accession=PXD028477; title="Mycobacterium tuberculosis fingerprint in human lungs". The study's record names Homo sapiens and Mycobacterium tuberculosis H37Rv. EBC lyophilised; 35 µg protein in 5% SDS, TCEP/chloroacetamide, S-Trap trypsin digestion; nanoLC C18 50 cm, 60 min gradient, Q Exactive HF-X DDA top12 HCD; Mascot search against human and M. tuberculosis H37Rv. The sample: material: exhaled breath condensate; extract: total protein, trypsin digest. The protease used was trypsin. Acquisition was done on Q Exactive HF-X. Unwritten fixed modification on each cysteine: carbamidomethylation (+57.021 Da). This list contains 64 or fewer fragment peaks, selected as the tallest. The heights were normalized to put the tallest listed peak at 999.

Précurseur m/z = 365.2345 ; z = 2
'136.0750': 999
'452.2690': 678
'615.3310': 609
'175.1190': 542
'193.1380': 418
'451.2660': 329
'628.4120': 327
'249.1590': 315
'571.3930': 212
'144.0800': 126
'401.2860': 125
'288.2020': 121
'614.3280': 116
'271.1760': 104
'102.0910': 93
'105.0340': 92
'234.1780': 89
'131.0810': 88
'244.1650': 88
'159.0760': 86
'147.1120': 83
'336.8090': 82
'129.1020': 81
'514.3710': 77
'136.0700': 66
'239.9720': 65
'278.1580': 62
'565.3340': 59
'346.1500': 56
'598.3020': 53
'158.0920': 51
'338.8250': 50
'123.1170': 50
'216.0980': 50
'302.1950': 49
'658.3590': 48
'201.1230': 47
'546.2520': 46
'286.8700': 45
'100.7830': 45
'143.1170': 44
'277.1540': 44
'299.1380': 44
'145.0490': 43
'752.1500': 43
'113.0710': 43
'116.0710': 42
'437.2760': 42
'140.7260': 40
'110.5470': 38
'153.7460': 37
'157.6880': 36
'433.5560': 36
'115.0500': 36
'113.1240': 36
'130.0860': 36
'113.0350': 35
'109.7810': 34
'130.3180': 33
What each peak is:
175.1190  y1
288.2020  y2
401.2860  y3
514.3710  y4
571.3930  y5
628.4120  y6
159.0760  b2
216.0980  b3
158.0920  y1-17
271.1760  y2-17
131.0810  a2
Match: TGGLLLR
Match confidence: 0.50
Other contenders: TGGILLR (confidence 0.50)
Neutral mass: 728.454 Da